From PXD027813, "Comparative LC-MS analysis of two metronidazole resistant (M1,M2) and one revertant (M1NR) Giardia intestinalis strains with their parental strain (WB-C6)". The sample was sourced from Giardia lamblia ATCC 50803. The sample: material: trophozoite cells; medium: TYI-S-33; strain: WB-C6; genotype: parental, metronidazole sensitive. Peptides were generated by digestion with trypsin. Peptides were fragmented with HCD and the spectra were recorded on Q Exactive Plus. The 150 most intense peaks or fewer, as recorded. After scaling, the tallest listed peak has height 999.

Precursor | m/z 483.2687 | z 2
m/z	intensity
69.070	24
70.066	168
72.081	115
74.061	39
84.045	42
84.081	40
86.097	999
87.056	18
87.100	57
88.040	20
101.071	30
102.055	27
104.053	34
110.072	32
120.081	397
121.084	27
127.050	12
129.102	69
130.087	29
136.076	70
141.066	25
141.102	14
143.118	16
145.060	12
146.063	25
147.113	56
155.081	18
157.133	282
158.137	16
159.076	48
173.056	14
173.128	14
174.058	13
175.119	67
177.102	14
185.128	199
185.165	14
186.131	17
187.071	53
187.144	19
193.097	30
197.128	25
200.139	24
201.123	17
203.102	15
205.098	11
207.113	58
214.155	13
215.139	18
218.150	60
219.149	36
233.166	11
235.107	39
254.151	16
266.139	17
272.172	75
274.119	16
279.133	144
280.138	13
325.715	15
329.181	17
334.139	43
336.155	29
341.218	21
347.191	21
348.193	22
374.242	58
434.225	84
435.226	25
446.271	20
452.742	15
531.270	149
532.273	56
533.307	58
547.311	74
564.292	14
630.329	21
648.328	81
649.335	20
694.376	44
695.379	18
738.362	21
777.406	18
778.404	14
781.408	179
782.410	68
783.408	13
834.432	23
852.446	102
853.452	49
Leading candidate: IASFISEAK
Reliability: high
Modified residues: none | Calculated monoisotopic mass: 964.5229 Da | Matched intensity: 63% | Backbone bonds with an ion: 8 of 8 | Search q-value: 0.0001 | From protein: Aminoacyl-histidine dipeptidase (GL50803_0015832, A0A644FAV9) | Organism: Giardia intestinalis | Observed mass: 964.523 Da
Peak assignments: 147.113 y1 | 218.150 y2 | 347.191 y3 | 434.225 y4 | 547.311 y5 | 694.376 y6 | 781.408 y7 | 852.446 y8 | 185.128 b2 | 129.102 y1-H2O | 130.087 y1-NH3 | 200.139 y2-H2O | 201.123 y2-NH3 | 329.181 y3-H2O | 834.432 y8-H2O | 254.151 b3-H2O | 157.133 a2 | 141.066 internal-AS-H2O | 159.076 internal-AS | 207.113 internal-SF-CO | 235.107 internal-SF | 348.193 internal-SFI | 435.226 internal-SFIS | 84.045 Imm-E-H2O | 84.081 Imm-K-NH3 | 86.097 Imm-L/I | 102.055 Imm-E | 120.081 Imm-F | 87.100 Imm-L/I iso1 | 121.084 Imm-F iso1 | 158.137 a2 iso1 | 186.131 b2 iso1 | 695.379 y6 iso1 | 782.410 y7 iso1 | 783.408 y7 iso2 | 853.452 y8 iso1